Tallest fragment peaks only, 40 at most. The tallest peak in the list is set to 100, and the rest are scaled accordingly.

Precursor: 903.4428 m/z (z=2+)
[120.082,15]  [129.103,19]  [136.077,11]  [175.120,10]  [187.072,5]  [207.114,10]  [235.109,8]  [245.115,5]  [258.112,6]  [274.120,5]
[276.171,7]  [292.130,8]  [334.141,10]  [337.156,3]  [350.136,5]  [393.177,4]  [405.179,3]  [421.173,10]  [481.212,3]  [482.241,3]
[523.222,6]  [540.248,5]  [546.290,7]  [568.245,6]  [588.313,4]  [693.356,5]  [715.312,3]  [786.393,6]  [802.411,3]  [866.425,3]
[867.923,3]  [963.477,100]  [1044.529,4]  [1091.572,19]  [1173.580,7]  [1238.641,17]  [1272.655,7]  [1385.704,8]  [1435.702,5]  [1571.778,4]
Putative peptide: AYGEFFKPC[Carbamidomethyl]AFLAER
Posterior probability: 99%
Runners-up: none
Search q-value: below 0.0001
Residues the ladder does not order: C9-E14
Ions assigned:
120.082	imm(F)
136.077	imm(Y)
175.120	y1
187.072	internal GE
207.114	a2
235.109	b2
274.120	b3-H2O
276.171	internal FK
292.130	b3
334.141	internal GEF
350.136	internal YGE
393.177	a4
421.173	b4
481.212	internal GEFF
482.241	y8++
540.248	a5
546.290	y9++
568.245	b5
693.356	y11++
715.312	b6
786.393	y13++
866.425	y7
867.923	y14++
963.477	y8
1091.572	y9
1238.641	y10
1385.704	y11
1571.778	y13

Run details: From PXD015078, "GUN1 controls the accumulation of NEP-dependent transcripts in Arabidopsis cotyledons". The sample is from Arabidopsis thaliana. Conditions of this sample: strain: Col-0; genotype: wild type; material: seedlings (cotyledons); treatment: lincomycin; time: 6 days after sowing; extract: soluble protein fraction. enzyme=trypsin. Instrument = Q Exactive.